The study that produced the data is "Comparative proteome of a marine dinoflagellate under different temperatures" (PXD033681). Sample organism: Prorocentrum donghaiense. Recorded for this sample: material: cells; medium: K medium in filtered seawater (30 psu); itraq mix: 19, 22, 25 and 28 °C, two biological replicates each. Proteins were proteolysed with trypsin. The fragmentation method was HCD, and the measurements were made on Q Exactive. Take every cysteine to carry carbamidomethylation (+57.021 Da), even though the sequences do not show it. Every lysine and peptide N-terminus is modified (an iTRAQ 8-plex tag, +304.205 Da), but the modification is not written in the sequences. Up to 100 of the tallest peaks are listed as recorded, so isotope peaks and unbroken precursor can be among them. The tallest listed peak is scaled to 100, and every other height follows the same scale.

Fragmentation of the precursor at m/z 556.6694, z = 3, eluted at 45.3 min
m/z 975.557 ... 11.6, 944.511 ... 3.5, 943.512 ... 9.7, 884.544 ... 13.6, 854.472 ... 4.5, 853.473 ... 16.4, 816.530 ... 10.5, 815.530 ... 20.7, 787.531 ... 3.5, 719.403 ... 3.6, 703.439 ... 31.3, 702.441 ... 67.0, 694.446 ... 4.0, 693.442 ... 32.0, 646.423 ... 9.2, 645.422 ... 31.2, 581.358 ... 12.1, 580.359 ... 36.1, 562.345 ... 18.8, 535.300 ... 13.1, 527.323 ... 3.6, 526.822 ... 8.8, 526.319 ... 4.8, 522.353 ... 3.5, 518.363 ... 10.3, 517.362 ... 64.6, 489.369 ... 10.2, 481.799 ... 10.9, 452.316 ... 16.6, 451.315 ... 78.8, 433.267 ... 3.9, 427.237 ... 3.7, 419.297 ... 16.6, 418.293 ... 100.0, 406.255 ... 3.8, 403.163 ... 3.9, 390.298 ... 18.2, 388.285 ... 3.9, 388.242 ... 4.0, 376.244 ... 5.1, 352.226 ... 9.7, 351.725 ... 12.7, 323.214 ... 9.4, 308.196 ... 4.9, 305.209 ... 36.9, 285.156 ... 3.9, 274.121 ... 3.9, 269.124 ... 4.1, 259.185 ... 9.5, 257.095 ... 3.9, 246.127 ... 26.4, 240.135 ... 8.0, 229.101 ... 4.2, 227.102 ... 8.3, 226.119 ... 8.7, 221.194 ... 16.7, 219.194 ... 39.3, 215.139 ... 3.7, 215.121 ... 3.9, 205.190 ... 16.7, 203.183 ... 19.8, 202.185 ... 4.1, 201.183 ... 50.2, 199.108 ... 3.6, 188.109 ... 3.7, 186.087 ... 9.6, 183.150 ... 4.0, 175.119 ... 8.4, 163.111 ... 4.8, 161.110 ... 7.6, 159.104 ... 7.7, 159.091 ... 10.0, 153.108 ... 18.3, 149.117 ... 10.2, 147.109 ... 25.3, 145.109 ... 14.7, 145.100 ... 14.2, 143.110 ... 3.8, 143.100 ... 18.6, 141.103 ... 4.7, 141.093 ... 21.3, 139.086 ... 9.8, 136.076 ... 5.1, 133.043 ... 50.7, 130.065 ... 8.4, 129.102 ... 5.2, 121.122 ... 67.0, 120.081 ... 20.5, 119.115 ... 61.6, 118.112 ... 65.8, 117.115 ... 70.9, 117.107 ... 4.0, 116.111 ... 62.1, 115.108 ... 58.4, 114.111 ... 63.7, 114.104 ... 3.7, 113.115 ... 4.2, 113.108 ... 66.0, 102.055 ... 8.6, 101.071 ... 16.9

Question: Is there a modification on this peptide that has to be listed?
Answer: No.

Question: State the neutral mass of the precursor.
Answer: 1666.986 Da; that is (m/z − 1.00728) times 3.

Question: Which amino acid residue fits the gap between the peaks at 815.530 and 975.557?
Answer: Delta = 160.027; match: cysteine (C) with carbamidomethylation (residue mass 160.031).

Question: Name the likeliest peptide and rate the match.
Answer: LVQGLCLEK (very strong, 99%)

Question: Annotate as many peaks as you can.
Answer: 101.071: immonium Q, 102.055: immonium E, 113.108: tag reporter, 113.115: tag reporter, 114.104: tag reporter, 114.111: tag reporter, 115.108: tag reporter, 116.111: tag reporter, 117.107: tag reporter, 117.115: tag reporter, 118.112: tag reporter, 119.115: tag reporter, 121.122: tag reporter, 133.043: immonium C(cam), 186.087: internal QG, 246.127: internal LC-CO, 274.121: internal LC, 285.156: internal VQG, 305.209: whole tag, 390.298: a1, 403.163: internal CLE, 418.293: b1, 419.297: b1 M+1, 427.237: y4++, 451.315: y1, 452.316: y1 M+1, 489.369: a2, 517.362: b2, 518.363: b2 M+1, 562.345: y2-H2O, 580.359: y2, 581.358: y2 M+1, 645.422: b3, 646.423: b3 M+1, 693.442: y3, 694.446: y3 M+1, 702.441: b4, 703.439: b4 M+1, 787.531: a5, 815.530: b5, 816.530: b5 M+1, 853.473: y4, 854.472: y4 M+1, 975.557: b6

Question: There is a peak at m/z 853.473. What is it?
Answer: m/z 853.473 is assigned as y4, that is, the last 4 residues (CLEK), charge 1+.

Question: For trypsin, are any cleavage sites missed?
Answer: None present.

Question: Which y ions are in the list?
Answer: y1, y2, y3 and y4.